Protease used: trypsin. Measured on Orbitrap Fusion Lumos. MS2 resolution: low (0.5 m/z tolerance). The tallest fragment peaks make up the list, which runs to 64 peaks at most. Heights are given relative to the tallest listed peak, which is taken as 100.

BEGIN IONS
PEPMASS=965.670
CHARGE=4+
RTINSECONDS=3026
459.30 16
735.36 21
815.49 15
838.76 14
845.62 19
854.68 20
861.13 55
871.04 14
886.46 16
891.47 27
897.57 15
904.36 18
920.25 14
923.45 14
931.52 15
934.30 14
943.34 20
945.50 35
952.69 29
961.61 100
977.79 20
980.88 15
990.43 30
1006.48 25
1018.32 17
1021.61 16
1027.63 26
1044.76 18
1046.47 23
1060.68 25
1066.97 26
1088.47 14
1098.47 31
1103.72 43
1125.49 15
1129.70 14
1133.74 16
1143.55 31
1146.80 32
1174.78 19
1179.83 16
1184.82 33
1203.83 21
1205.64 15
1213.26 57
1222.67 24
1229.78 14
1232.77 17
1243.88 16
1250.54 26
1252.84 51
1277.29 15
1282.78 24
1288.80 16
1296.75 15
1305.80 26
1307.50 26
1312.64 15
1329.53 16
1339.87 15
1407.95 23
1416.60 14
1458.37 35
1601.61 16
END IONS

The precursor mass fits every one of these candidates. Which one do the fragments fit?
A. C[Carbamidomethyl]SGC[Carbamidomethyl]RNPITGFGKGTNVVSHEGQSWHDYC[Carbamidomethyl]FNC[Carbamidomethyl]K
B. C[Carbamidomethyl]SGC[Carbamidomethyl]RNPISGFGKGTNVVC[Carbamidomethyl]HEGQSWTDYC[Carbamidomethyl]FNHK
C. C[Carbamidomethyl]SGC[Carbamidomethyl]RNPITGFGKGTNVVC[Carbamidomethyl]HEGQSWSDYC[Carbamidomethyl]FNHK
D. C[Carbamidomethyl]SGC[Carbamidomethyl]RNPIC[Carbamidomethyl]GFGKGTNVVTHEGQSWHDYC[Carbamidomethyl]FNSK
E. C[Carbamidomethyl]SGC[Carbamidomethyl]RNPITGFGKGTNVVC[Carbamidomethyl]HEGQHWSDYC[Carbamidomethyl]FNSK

The answer is A.

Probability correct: 0.99
Peak assignments: b6+ 735.36, b16-H2O++ 845.62, b16++ 854.68, y22+++ 871.04, y6+ 891.47, b17++ 904.36, b8+ 945.50, precursor-H2O++++ 961.61, y7+ 1006.48, y16++ 1027.63, b9+ 1046.47, b29+++ 1098.47, b10+ 1103.72, y8+ 1143.55, y19++ 1184.82, y20++ 1213.26, b23++ or a11+ 1222.67, b11+ 1250.54, y21++ 1277.29, y22++ 1305.80, b12+ 1307.50, y9-NH3+ 1312.64, y9+ 1329.53, y24++ 1407.95, y10+ 1416.60, y25++ 1458.37, y12+ 1601.61